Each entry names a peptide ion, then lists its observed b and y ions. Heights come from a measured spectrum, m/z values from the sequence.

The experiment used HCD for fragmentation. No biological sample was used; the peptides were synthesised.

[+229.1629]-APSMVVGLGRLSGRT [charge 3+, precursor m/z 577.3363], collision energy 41
120.066	70	y1
276.167	20	y2
301.207	969	b1
333.188	50	y3
345.206	10	y6(2+)
373.717	20	y7(2+)
398.260	20	b2
420.220	120	y4
430.259	20	y8(2+)
458.770	40	y9(2+)
485.292	629	b3
508.304	40	y10(2+)
533.304	190	y5
557.838	30	y11(2+)
599.352	60	b10(2+)
616.333	999	b4
623.358	20	y12(2+)
666.874	50	y13(2+)
689.405	20	y6
699.410	20	b12(2+)
715.401	699	b5
727.921	60	b13(2+)
746.427	10	y7
814.469	50	b6
871.491	110	b7
916.532	20	y9
1015.601	20	y10

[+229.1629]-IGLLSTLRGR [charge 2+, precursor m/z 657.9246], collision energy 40
175.119	999	y1
232.140	370	y2
343.254	669	b1
400.276	430	b2
513.360	509	b3
542.358	160	b8(2+)
570.869	190	b9(2+)
626.444	260	b4
713.476	200	b5
802.489	130	y7
814.524	160	b6
927.608	100	b7
972.595	210	y9
1083.709	120	b8

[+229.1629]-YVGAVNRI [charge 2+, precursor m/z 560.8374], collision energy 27
132.102	40	y1
288.203	40	y2
393.234	539	b1
402.246	50	y3
492.302	390	b2
495.290	999	b7(2+)
501.314	80	y4
549.323	90	b3
572.352	60	y5
620.361	410	b4
629.373	400	y6
719.429	400	b5
728.441	380	y7
833.472	120	b6

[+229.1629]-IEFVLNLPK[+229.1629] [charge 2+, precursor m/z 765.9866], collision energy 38
343.254	220	b1
376.276	120	y1
472.297	350	b2
473.328	999	y2
586.413	120	y3
619.365	290	b3
700.456	140	y4
718.434	280	b4
813.540	150	y5
831.518	180	b5
912.608	50	y6
945.561	250	b6
1058.645	140	b7
1188.719	50	y8